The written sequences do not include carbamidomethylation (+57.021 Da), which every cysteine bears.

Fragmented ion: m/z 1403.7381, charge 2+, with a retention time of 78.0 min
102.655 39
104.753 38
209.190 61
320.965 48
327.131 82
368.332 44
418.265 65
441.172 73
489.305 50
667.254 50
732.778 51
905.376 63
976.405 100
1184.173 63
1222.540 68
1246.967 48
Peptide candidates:
1. [Delta:H(2)C(2)]-NDANPETHAFVTSPEIVTALAIAGTLK (0.40)
2. something unlisted (0.60)
Measured neutral mass: 2805.462 Da
What each peak is: b(3) at 327.131 | y(4) at 418.265 | b(4) at 441.172 | y(5) at 489.305 | b(8) at 905.376 | b(9) at 976.405 | b(11) at 1222.540

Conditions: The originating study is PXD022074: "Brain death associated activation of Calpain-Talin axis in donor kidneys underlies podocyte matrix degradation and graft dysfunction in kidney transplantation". Sample organism: Homo sapiens. Biopsies homogenised in RIPA with inhibitors; pools of five per outcome separated by SDS-PAGE, lanes cut into horizontal slices, in-gel reduction, alkylation and trypsin digestion; nano-UHPLC-MS/MS on Q Exactive HF, label-free. Sample details: run type: fraction series; material: kidney cortex biopsy, pooled; fraction: gel slice 09. Protein cleavage by trypsin. Acquired on Q Exactive HF.